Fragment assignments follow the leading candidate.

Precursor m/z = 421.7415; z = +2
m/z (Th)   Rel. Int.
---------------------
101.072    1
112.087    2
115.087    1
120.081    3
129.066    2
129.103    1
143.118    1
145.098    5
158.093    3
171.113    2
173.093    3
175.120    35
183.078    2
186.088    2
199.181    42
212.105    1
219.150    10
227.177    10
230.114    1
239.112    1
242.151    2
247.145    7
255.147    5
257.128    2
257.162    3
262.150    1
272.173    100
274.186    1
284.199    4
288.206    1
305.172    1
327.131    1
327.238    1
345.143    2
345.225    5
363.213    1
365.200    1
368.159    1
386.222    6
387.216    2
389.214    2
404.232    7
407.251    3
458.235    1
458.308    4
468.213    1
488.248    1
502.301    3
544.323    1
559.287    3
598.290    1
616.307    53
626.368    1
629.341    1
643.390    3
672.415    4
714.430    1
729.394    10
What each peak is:
| m/z | ion |
|---|---|
| 175.120 | y1 |
| 272.173 | y2 |
| 488.248 | y4 |
| 559.287 | y5 |
| 616.307 | y6 |
| 729.394 | y7 |
| 365.200 | y7++ |
| 227.177 | b2 |
| 284.199 | b3 |
| 158.093 | y1-NH3 |
| 255.147 | y2-NH3 |
| 199.181 | a2 |
| 101.072 | int. GA-CO |
| 129.066 | int. GA |
| 143.118 | int. LG-CO |
| 145.098 | int. AT-CO |
| 171.113 | int. LG |
| 173.093 | int. AT |
| 212.105 | int. GAT-H2O |
| 230.114 | int. GAT |
| 242.151 | int. LGA |
| 345.143 | int. GATD |
| 112.087 | Imm-R-NH3 |
Matches:
1. LLGATDPR - 99%
Mods: none; Molecular formula: C36H63N11O12; Precursor mass error: +3.2 ppm; Share of listed intensity explained: 77%; Bonds covered: 6 of 7; Protein: Methyl-coenzyme M reductase I, protein D (mcrD, Q6LWZ8); Protein's organism: Methanococcus maripaludis; Observed mass: 841.468 Da; Order not fixed by the main ion series: T5-D6

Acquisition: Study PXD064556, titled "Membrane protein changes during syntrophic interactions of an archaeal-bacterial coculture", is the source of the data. Species in the dataset: Nitratidesulfovibrio vulgaris str. Hildenborough and Methanococcus maripaludis S2. Conditions of this sample: material: whole cells; medium: CCMA medium, anaerobic, 37 °C; time: stationary phase. The digestion used trypsin. Data were collected with HCD fragmentation on Orbitrap Exploris 480.